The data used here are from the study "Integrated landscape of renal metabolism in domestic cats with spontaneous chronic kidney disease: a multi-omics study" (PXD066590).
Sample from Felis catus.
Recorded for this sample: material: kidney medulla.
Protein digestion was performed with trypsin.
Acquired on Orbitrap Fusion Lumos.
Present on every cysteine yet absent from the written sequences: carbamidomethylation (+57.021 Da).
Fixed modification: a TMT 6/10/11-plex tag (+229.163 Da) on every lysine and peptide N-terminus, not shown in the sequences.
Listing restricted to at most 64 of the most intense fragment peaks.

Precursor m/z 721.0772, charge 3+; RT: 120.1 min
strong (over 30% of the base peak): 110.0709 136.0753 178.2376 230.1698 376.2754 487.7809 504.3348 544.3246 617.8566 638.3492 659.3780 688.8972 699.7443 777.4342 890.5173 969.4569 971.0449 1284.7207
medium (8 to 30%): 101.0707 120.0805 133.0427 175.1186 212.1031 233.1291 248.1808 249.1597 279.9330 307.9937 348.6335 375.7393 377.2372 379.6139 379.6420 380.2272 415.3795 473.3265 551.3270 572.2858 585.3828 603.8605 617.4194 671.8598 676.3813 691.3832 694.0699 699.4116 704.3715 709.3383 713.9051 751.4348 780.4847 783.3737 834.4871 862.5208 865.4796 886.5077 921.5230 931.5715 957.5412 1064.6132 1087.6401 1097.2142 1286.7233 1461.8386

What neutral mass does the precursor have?
Applying (m/z − 1.00728) × 3 yields 2160.210 Da.

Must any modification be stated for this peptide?
Yes. To be listed: oxidation on M7.

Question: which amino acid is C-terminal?
Residue: lysine (K).

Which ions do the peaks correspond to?
y1+ +K = 376.2754; y2+ +Q = 504.3348; y3+ +L = 617.4194; y4+ +Y = 780.4847; b4++ = 487.7809; b5+ +L = 1087.6401; b5++ = 544.3246; b6++ +F = 617.8566; b7++ +M(+15.99) = 691.3832; b4-NH3+ = 957.5412; parent-CH4SO+++ = 699.7443; immonium Q = 101.0707; immonium F = 120.0805; immonium Y = 136.0753; cleaved tag = 230.1698

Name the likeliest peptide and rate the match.
1. KEEELFM(+15.99)YLQK | 99%

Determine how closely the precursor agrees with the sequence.
The m/z calculates to 721.0776, so the error is -0.5 ppm.